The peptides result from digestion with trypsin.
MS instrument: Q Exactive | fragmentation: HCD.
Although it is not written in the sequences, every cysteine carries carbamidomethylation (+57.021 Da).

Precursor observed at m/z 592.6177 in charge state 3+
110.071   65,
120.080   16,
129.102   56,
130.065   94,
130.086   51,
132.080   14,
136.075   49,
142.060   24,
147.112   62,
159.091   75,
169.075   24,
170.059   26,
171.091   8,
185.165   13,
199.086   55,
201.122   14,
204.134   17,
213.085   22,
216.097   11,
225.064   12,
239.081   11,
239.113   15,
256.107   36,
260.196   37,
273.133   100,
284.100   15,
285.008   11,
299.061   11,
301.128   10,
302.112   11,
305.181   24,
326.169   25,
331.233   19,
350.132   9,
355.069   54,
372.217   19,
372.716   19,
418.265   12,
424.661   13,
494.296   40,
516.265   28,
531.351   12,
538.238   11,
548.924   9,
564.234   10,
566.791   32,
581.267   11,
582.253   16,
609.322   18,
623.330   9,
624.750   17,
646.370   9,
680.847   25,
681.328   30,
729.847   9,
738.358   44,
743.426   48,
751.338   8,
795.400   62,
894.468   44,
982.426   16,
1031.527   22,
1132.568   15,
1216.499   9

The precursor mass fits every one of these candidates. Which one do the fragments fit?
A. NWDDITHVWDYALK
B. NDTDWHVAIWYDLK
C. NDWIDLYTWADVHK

A. For the b and y ions, the match counts are 15 for A, 2 for B and 4 for C.

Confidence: secure, 99%
Annotation: immonium H = 110.071, y1-H2O = 129.102, y1-NH3 = 130.086, immonium Y = 136.075, y1 = 147.112, immonium W = 159.091, int TH = 239.113, y2 = 260.196, a2 = 273.133, b2-NH3 = 284.100, b2 = 301.128, int WD = 302.112, y3 = 331.233, int DYA = 350.132, y4 = 494.296, y8^2+ = 516.265, int HVWD = 538.238, y9^2+ = 566.791, y5 = 609.322, y10^2+ = 623.330, y11^2+ = 680.847, y12-NH3^2+ = 729.847, y12^2+ = 738.358, y6 = 795.400, y7 = 894.468, y8 = 1031.527, y9 = 1132.568